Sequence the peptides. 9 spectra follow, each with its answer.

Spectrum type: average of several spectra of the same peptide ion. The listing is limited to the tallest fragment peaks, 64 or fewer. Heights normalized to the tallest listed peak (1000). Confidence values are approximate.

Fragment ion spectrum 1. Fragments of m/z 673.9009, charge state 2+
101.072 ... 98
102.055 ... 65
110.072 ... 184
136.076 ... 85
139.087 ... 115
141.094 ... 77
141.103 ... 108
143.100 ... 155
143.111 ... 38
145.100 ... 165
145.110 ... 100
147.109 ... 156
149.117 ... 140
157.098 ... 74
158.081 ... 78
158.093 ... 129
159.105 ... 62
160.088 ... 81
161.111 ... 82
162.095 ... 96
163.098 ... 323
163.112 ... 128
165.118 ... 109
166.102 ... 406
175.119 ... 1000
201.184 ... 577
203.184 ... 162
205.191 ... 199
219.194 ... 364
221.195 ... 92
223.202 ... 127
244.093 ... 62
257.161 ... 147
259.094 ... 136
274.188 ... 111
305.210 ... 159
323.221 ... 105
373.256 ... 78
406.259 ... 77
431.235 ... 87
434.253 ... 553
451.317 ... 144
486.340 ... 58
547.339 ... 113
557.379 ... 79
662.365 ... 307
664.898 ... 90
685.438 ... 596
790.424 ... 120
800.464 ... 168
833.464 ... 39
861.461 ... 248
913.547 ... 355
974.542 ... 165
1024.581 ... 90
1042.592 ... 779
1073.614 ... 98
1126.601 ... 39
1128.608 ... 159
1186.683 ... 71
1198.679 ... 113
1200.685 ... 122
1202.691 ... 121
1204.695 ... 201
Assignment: (itraq8)-ELDQALVVR (confidence 0.99)
Ions assigned:
175.119,y1
685.438,y6
434.253,b1
913.547,y8
662.365,b3
861.461,b5
800.464,y7
974.542,b6
305.210,whole tag
257.161,y2-NH3
158.093,y1-NH3
790.424,b4
547.339,b2
274.188,y2
1073.614,b7
101.072,immonium Q
664.898,precursor-H2O²⁺
557.379,y5
373.256,y3
406.259,a1
102.055,immonium E
486.340,y4
833.464,a5

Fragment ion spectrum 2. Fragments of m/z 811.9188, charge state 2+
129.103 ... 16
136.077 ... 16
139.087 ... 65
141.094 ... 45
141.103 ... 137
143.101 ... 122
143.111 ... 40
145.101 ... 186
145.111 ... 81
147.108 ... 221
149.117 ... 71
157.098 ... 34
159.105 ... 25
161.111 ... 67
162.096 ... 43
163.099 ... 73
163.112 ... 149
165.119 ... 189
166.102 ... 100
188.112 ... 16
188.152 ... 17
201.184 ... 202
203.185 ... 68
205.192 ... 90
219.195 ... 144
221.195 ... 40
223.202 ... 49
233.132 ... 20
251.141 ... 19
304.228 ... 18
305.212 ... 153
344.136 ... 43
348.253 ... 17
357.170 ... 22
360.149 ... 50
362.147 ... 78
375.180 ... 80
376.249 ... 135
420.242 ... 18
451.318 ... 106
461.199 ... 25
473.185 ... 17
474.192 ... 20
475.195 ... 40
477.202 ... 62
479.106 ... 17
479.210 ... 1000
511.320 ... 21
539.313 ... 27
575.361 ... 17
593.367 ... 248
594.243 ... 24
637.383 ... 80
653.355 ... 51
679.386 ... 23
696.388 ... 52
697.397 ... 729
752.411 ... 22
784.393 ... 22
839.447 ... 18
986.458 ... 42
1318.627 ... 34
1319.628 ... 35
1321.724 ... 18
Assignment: (itraq8)-AYNMSN(deam)GEK(itraq8) (confidence 0.90)
Ions assigned:
305.212,whole tag
376.249,b1
451.318,y1
637.383,y3
653.355,b3
986.458,b6
539.313,b2
784.393,b4
752.411,y4
511.320,a2
839.447,y5
348.253,a1
136.077,immonium Y

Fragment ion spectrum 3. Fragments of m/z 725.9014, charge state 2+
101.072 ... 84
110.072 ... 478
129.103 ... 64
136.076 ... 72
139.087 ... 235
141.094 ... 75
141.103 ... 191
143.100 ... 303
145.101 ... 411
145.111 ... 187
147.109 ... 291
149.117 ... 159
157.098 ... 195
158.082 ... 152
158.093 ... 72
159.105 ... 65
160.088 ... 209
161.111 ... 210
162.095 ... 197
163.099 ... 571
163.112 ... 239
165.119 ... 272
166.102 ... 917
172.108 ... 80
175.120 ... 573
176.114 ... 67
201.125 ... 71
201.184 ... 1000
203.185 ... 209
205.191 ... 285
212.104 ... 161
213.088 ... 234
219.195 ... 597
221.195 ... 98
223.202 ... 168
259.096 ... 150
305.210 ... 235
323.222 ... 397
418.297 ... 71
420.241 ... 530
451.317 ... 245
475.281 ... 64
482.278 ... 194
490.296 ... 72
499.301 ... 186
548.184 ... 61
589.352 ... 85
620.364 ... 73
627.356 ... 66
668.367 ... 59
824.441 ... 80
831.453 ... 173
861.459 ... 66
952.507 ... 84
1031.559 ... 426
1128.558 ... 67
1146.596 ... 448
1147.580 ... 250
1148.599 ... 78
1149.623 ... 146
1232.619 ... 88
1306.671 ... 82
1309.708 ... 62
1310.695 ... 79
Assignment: (itraq8)-DSLGFQPNLR (confidence 0.99)
Ions assigned:
175.120,y1
420.241,b1
1146.596,b8-NH3
1031.559,y9
1147.580,b8-NH3 iso1
305.210,whole tag
482.278,y4-NH3
499.301,y4
831.453,y7
952.507,b6
101.072,immonium Q
824.441,b5
1148.599,b8-NH3 iso2
620.364,b3
158.093,y1-NH3
627.356,y5

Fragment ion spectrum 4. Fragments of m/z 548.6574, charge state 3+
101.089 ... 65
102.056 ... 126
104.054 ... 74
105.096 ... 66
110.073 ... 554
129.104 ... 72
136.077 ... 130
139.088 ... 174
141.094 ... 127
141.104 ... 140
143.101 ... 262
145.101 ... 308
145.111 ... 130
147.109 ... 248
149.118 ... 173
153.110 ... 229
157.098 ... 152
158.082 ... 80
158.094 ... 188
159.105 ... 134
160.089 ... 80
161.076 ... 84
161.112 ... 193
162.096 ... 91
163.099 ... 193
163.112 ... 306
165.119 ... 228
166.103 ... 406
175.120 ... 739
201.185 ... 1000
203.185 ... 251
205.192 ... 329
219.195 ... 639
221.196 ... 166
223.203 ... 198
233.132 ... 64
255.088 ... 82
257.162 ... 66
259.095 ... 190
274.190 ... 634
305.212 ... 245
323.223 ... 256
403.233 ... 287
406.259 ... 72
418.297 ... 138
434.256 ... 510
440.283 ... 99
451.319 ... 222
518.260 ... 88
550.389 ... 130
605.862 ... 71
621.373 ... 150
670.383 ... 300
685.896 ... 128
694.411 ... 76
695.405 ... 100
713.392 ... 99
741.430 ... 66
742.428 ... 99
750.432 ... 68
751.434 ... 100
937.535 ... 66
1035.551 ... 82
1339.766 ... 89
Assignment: (itraq8)-ELFK(itraq8)DEVR (confidence 0.99)
Ions assigned:
175.120,y1
274.190,y2
434.256,b1
403.233,y3
305.212,whole tag
158.094,y1-NH3
621.373,b5²⁺
685.896,b6²⁺
102.056,immonium E
695.405,internal-FK(itraq8)D
518.260,y4
694.411,b3
406.259,a1
605.862,y7²⁺
257.162,y2-NH3

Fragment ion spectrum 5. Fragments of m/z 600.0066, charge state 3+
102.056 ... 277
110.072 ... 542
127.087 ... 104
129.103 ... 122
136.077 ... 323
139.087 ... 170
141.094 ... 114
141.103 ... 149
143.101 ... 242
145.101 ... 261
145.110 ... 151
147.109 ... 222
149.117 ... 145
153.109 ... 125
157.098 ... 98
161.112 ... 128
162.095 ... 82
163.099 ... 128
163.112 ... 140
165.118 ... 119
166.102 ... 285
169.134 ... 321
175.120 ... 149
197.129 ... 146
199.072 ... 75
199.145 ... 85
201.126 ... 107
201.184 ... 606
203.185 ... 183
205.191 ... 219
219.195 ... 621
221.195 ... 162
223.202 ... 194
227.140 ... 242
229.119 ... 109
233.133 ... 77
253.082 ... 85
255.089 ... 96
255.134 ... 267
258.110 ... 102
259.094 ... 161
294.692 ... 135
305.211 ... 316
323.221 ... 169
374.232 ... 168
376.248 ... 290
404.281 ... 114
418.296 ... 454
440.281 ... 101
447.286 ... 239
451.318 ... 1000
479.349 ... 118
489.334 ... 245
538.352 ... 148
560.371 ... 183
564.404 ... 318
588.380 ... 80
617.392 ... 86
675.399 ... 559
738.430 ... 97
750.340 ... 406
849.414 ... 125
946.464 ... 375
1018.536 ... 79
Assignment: (itraq8)-IAADIDDSELK(itraq8) (confidence 0.99)
Ions assigned:
451.318,y1
675.399,b4
418.296,b1
564.404,y2
305.211,whole tag
102.056,immonium E
489.334,b2
560.371,b3
258.110,internal-AAD
1018.536,b7

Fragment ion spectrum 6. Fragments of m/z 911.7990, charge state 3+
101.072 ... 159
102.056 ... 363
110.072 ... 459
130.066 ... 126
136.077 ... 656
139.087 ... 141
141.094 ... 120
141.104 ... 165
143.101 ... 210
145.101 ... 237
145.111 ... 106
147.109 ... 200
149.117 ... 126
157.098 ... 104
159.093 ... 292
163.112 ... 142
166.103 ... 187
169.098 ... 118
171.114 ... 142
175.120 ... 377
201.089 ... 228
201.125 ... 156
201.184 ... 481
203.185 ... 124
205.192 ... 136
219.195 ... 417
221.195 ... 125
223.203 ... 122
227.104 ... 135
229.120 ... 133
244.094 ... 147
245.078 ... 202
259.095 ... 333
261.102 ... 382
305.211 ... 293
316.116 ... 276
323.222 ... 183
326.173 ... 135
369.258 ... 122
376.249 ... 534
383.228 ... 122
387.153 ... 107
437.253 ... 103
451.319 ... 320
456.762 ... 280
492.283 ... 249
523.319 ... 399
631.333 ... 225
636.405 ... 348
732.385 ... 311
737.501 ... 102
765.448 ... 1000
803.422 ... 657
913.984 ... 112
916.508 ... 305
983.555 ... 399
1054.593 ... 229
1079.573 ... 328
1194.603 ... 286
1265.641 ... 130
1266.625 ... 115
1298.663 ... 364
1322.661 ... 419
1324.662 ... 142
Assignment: (itraq8)-AFLEFAAEDLGADYIATGHYVR (confidence 0.99)
Ions assigned:
765.448,b4
803.422,y7
136.077,immonium Y
376.249,b1
110.072,immonium H
1322.661,y12
983.555,b6
523.319,b2
175.120,y1
1298.663,b9
102.056,immonium E
636.405,b3
1079.573,y9
732.385,y6
916.508,y8
305.211,whole tag
1194.603,y10
316.116,internal-AED
1054.593,b7
201.089,internal-AE
631.333,y5
245.078,internal-ED
201.125,internal-DL-CO
244.094,internal-GAD
171.114,internal-LG
229.120,internal-DL
1265.641,y11
1266.625,y11 iso1
387.153,internal-AAED
437.253,y3

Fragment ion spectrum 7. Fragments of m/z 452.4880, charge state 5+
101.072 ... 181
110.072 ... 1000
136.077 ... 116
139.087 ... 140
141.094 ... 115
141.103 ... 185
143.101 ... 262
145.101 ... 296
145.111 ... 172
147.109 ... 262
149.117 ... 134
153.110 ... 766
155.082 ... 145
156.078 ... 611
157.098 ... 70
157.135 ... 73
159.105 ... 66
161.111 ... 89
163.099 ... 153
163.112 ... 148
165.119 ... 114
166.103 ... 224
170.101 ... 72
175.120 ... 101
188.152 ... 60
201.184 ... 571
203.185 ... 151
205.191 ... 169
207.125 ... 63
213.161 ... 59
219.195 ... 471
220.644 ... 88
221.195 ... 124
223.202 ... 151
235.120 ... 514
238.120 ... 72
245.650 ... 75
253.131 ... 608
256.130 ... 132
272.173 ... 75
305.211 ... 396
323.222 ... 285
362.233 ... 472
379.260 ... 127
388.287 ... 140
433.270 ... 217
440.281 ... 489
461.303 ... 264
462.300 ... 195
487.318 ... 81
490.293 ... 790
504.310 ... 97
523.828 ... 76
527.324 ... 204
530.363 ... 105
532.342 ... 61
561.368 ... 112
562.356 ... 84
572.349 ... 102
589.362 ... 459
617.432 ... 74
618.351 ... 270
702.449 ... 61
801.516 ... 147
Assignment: (itraq8)-GQVLAK(itraq8)PGTIK(itraq8)PH (confidence 0.99)
Ions assigned:
110.072,immonium H
490.293,b2
156.078,y1
253.131,y2
235.120,y2-H2O
362.233,b1
589.362,b3
305.211,whole tag
527.324,y7²⁺
462.300,a2
101.072,immonium Q
801.516,internal-PGTIK(itraq8)
256.130,internal-PGT
561.368,a3
617.432,internal-LAK(itraq8)
238.120,internal-PGT-H2O
702.449,b4

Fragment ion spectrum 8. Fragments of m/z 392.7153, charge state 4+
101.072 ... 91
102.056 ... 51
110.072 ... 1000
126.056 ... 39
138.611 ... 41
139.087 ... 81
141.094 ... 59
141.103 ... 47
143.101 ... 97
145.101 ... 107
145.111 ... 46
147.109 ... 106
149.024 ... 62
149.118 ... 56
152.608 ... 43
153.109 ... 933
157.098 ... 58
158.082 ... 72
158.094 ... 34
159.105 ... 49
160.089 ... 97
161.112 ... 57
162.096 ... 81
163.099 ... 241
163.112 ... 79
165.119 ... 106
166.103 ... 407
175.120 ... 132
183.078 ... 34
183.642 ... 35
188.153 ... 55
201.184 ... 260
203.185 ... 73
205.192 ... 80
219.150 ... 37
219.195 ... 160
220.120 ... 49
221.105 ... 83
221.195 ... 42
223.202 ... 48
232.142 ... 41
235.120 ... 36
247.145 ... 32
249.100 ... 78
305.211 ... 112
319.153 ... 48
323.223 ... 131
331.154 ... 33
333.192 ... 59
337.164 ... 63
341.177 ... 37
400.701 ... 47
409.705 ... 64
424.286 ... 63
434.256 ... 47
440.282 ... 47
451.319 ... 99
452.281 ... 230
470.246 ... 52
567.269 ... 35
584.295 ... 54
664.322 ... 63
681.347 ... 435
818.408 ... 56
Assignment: (itraq8)-FVAQHPNHTGR (confidence 0.99)
Ions assigned:
110.072,immonium H
681.347,y6
452.281,b1
175.120,y1
305.211,whole tag
101.072,immonium Q
409.705,y7²⁺
337.164,internal-AQH
424.286,a1
664.322,y6-NH3
333.192,y3
818.408,y7
584.295,y5
470.246,y4
400.701,y7-H2O²⁺
232.142,y2
341.177,y6²⁺
567.269,y5-NH3
158.094,y1-NH3

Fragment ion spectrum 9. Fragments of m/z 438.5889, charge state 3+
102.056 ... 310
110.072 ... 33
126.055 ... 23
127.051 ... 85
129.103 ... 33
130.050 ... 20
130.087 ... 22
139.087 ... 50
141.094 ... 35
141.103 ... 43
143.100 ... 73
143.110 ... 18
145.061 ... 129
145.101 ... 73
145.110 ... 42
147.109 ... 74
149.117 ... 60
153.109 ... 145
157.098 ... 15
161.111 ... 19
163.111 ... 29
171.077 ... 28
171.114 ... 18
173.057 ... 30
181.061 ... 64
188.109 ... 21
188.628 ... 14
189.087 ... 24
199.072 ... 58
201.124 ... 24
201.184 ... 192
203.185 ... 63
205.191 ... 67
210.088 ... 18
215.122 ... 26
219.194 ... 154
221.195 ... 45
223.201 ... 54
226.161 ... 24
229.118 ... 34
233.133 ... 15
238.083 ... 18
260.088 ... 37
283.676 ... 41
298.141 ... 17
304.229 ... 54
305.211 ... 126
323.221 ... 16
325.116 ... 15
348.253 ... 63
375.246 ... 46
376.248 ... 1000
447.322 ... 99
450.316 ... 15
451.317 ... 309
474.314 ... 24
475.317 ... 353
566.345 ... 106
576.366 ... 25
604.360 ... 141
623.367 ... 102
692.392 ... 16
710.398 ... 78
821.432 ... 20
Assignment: (itraq8)-AVESGDK(itraq8) (confidence 0.99)
Ions assigned:
376.248,b1
475.317,b2
102.056,immonium E
451.317,y1
604.360,b3
145.061,internal-SG
305.211,whole tag
566.345,y2
623.367,y3
447.322,a2
127.051,internal-SG-H2O
710.398,y4
348.253,a1
283.676,y2²⁺
260.088,internal-SGD
229.118,internal-VE
173.057,internal-GD
576.366,a3
226.161,y1²⁺
201.124,internal-VE-CO
821.432,y5-H2O
692.392,y4-H2O

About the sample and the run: The biological material was derived from Escherichia coli. Peptide fragmentation: HCD.